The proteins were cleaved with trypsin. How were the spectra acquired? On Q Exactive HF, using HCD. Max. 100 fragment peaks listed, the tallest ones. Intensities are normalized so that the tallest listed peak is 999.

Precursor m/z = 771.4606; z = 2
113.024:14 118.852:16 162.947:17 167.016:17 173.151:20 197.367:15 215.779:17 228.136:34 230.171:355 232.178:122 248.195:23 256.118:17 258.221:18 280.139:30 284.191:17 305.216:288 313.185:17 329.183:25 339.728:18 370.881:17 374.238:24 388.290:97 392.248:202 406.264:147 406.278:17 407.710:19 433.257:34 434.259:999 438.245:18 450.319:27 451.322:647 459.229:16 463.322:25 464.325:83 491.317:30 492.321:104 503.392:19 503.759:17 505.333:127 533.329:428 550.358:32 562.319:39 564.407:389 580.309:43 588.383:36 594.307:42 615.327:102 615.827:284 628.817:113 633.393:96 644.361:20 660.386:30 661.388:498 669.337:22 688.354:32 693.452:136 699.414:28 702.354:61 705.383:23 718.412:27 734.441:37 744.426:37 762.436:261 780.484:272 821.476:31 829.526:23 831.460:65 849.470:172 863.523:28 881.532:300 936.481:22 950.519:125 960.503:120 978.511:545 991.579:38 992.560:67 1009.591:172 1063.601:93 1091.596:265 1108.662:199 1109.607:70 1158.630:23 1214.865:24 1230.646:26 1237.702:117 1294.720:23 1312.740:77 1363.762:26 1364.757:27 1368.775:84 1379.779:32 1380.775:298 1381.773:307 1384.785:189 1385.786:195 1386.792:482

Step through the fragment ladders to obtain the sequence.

The precursor sits at m/z 771.4606 with charge 2+, so the neutral mass is 1540.907 Da.

y series (read from the C-terminus; start 19.018, water plus a proton):
y1 451.322: +432.304 = K(+304.21)
y2 564.407: +113.085 = L/I
y3 693.452: +129.045 = E
y4 780.484: +87.032 = S
y5 881.532: +101.048 = T
y6 1009.591: +128.059 = Q
y7 1108.662: +99.071 = V
From: last y ion; to: whole peptide (MH+); difference: 433.25 = E with the terminal +304.21

b series, reading in from the N-terminus, initial value a proton (1.007):
b1 434.259: +433.252 = E with the terminal +304.21
b2 533.329: +99.070 = V
b3 661.388: +128.059 = Q
b4 762.436: +101.048 = T
b5 849.470: +87.034 = S
b6 978.511: +129.041 = E
b7 1091.596: +113.085 = L/I
The gap from the last b ion to the whole peptide (MH+, less water) is 432.31, which corresponds to K(+304.21)

The match is the peptide (tmtpro)-EVQTSELK(tmtpro). Its calculated mass is 1540.896 Da. The ladders do not distinguish L from I.

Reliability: secure, 99%
Fragment annotation: 228.14 = internal-VQ, 305.22 = tag ion, 329.18 = internal-VQT, 406.26 = a1, 434.26 = b1, 451.32 = y1, 505.33 = a2, 533.33 = b2, 564.41 = y2, 633.39 = a3, 644.36 = b3-NH3, 661.39 = b3, 693.45 = y3, 734.44 = a4, 744.43 = b4-H2O, 762.44 = b4, 780.48 = y4, 821.48 = a5, 831.46 = b5-H2O, 849.47 = b5, 863.52 = y5-H2O, 881.53 = y5, 950.52 = a6, 960.50 = b6-H2O, 978.51 = b6, 991.58 = y6-H2O, 992.56 = y6-NH3, 1009.59 = y6, 1063.60 = a7, 1091.60 = b7, 1108.66 = y7